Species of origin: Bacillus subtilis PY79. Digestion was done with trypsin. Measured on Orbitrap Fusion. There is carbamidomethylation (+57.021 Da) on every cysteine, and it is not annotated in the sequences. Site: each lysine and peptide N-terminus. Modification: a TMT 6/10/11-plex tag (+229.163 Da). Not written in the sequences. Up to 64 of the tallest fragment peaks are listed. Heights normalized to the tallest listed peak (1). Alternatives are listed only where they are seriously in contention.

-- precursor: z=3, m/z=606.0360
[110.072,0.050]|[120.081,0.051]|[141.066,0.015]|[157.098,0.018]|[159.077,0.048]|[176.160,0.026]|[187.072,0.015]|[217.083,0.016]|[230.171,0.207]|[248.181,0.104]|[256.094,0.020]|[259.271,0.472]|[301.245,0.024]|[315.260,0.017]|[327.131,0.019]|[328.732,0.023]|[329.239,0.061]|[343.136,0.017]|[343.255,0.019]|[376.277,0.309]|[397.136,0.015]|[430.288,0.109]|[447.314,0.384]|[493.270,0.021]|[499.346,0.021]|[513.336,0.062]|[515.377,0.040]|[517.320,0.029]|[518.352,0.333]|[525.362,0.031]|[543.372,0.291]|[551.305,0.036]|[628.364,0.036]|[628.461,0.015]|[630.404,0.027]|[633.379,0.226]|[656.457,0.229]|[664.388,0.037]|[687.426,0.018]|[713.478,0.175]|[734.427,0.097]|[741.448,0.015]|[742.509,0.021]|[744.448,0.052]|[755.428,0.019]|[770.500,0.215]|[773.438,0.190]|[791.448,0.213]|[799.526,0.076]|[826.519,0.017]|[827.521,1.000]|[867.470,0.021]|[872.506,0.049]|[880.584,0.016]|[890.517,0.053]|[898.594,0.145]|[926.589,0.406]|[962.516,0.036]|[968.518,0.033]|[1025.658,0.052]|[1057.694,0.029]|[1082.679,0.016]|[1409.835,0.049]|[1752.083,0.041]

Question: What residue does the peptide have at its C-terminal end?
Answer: Lysine (K)

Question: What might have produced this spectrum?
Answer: VTIIGGGVVGTN(+0.98)AAK
Assignment confidence: firm
Also possible: none found

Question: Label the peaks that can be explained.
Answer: {"141.066": "int. GT-H2O", "157.098": "int. GV", "159.077": "int. GT", "187.072": "int. N(+0.98)A", "217.083": "int. TN(+0.98)", "230.171": "intact tag", "301.245": "a1", "329.239": "b1", "376.277": "y1", "430.288": "b2", "447.314": "y2", "515.377": "a3", "518.352": "y3", "525.362": "b3-H2O", "543.372": "b3", "628.364": "y12-H2O^2", "628.461": "a4", "633.379": "y4", "656.457": "b4", "713.478": "b5", "734.427": "y5", "742.509": "a6", "770.500": "b6", "773.438": "y6-H2O", "791.448": "y6", "799.526": "a7", "827.521": "b7", "872.506": "y7-H2O", "890.517": "y7", "898.594": "a8", "926.589": "b8", "1025.658": "b9", "1082.679": "b10"}

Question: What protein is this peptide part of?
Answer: Alanine dehydrogenase (ald, Q08352), residues 169 to 183.

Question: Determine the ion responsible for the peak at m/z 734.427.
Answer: Ion: y5. m/z: 734.427. Corresponds to the last 5 residues (TNAAK), charge 1+.